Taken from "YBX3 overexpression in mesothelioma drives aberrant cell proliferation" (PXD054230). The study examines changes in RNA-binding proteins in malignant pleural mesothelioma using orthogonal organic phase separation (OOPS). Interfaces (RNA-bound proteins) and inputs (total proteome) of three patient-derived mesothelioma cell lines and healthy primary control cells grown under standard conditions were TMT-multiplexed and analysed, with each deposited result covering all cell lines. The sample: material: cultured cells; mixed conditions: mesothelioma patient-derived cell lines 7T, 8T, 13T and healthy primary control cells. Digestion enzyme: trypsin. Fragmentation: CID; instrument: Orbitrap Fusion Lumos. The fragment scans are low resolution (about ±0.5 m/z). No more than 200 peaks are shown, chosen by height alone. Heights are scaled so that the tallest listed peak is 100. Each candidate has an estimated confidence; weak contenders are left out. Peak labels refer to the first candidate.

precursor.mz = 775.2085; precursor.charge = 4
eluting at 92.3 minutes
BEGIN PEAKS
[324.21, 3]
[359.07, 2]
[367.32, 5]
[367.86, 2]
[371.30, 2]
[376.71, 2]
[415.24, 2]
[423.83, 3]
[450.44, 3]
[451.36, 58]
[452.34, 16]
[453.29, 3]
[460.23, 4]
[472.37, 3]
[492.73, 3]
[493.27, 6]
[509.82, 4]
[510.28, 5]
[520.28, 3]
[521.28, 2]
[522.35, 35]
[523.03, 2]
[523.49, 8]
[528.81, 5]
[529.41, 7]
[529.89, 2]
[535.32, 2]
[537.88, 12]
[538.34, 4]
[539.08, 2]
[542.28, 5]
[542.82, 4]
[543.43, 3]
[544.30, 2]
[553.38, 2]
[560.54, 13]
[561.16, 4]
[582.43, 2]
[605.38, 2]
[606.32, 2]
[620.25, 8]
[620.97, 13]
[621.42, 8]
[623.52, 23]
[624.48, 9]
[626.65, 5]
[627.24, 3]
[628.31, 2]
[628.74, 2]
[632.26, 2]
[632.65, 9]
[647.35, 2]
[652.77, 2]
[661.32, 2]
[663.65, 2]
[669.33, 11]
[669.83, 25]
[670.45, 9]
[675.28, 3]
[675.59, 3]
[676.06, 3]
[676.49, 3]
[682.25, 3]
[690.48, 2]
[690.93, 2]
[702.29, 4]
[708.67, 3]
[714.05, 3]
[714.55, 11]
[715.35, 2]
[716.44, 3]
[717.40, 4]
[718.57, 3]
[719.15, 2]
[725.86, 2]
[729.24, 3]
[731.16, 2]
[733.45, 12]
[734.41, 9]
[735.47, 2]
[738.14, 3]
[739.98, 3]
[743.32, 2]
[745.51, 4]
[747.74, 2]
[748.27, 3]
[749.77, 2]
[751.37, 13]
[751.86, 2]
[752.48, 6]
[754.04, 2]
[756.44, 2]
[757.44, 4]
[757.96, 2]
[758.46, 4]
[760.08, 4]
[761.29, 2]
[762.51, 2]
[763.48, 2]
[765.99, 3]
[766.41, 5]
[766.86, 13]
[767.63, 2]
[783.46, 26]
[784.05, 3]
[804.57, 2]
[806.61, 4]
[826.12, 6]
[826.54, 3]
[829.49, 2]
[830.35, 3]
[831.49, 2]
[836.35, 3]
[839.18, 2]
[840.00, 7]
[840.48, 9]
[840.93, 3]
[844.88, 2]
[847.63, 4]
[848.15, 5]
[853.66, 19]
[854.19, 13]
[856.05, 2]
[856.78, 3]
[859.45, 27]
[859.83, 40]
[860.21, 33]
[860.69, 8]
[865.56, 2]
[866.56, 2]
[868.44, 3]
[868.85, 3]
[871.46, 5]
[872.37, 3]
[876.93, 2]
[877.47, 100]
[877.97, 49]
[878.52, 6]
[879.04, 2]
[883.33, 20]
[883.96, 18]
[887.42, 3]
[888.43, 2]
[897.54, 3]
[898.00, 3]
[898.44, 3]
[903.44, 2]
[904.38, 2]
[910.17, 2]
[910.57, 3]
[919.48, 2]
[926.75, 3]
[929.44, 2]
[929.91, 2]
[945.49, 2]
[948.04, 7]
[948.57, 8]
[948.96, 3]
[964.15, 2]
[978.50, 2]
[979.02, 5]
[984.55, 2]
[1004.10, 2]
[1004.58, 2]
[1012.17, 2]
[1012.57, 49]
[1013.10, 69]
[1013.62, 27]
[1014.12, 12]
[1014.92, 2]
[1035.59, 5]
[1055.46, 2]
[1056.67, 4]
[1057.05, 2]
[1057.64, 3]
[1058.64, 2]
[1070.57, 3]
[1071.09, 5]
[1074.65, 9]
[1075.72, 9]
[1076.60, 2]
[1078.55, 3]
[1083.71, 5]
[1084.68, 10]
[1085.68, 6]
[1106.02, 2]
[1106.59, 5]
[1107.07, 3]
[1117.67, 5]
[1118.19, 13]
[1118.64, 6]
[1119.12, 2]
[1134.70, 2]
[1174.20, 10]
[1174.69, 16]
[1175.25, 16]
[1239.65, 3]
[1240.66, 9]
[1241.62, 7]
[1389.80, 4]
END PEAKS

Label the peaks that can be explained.
451.36: y1; 452.34: y1 isotope; 522.35: y2; 537.88: y7++; 620.25: b3; 623.52: y3; 624.48: y3 isotope; 733.45: y4-H2O; 751.37: y4; 840.48: b10++; 1012.57: b13++; 1074.65: y7; 1174.20: b16++

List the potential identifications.
[+304.2071]-ISDSVLVDIK[+304.2071]DTEPLIQTAK[+304.2071] (99%)